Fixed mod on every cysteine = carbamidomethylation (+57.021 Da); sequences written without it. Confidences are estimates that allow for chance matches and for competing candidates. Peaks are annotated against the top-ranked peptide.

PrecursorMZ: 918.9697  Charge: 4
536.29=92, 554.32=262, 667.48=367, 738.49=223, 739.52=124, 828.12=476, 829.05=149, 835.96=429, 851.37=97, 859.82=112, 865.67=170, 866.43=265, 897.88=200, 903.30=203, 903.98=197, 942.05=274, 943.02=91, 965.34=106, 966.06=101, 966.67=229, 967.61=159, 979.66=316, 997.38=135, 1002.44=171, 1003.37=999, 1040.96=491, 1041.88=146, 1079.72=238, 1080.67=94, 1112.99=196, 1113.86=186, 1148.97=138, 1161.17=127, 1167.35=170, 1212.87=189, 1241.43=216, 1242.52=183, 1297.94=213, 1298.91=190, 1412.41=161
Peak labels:
1040.96	b29+++
828.12	b23+++
667.48	y5
979.66	b27+++
554.32	y4
1079.72	y9
966.67	y8 or y16++
738.49	y6
1241.43	b23++
1297.94	b24++
903.30	b25+++
1112.99	b31+++
1212.87	b22++
865.67	b24+++
1167.35	b32+++
1148.97	b21++
739.52	y6 13C
1080.67	y9 13C
Shortlist:
#1 ALSLSPNHAVVHGNLACVYYEQGLIDLAIDTYR (good, 90%)
Molecular formula: C164H254N44O50S
Precursor mass error: +2.5 ppm
Bond coverage: 10 of 32
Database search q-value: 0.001
Protein match: UDP-N-acetylglucosamine--peptide N-acetylglucosaminyltransferase 110 kDa subunit (Ogt, Q8CGY8)
Organism: Mus musculus
Measured neutral mass: 3671.850 Da

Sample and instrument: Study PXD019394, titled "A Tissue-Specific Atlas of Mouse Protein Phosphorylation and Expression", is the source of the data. Sample origin: Mus musculus. Sample conditions: run type: fraction series; material: brain; extract: whole proteome, in-gel tryptic digest; fraction: 5. The peptides come from proteins digested with trypsin. These are CID spectra acquired on LTQ Orbitrap. Fragments were measured at unit resolution, so match them within 0.5 m/z.